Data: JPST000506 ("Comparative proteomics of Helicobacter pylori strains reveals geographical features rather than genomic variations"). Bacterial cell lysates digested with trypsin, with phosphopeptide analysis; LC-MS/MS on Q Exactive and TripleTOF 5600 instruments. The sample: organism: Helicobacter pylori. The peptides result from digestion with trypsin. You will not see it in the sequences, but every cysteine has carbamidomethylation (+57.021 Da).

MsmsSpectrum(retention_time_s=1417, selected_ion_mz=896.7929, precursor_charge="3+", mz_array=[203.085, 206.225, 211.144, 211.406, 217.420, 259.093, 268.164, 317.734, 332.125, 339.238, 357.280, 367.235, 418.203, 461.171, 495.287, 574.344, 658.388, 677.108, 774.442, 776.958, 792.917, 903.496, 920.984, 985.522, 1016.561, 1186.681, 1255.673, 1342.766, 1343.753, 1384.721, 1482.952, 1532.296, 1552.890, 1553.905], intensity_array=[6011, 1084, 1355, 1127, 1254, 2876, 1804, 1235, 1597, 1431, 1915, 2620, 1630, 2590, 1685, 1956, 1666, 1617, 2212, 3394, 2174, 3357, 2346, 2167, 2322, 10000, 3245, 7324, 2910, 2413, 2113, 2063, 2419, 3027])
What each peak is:
574.34  y6
1255.67  y13
1384.72  y14
792.92  y16++
203.09  b2
332.13  b3
461.17  b4
Best hit: AMEEIFQAAISLEGTLSGEHGIGLSK (0.90)
Mods: none
Molecular formula: C117H190N30O40S
Theoretical neutral mass: 2687.3476 Da
Precursor error: +3.4 ppm
Share of listed intensity explained: 22%
Order not fixed by the main ion series: A1-M2, I5-I10, S11-L12, G14-H20, G21-K26